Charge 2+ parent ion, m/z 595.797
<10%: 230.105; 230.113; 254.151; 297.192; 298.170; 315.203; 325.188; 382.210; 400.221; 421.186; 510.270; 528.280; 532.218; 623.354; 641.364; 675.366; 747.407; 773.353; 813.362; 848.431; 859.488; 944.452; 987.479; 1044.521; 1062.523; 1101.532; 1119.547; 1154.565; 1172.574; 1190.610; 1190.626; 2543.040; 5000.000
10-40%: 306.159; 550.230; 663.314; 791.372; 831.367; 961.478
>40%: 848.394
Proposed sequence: AGTLGQLEDMR
Posterior probability: 99%
Modified residues: none
Molecular formula: C48H83N15O18S
Bond coverage: 9 of 10
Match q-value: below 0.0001
Measured neutral mass: 1189.579 Da
What each peak is:
230.113,b3
306.159,y2
325.188,b4-H2O
382.210,b5-H2O
400.221,b5
421.186,y3
510.270,b6-H2O
528.280,b6
532.218,y4-H2O
550.230,y4
623.354,b7-H2O
641.364,b7
663.314,y5
773.353,y6-H2O
791.372,y6
831.367,y7-NH3
848.394,y7
944.452,y8-NH3
961.478,y8
1044.521,y9-H2O
1062.523,y9
1101.532,y10-H2O
1119.547,y10

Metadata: Organism of origin: Adineta vaga. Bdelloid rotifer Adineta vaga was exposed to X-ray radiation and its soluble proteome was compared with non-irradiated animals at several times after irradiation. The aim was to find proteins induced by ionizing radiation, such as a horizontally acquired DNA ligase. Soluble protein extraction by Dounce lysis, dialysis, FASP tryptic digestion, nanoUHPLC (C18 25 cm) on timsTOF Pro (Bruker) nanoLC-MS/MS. The protease used was trypsin. Spectra from timsTOF Pro.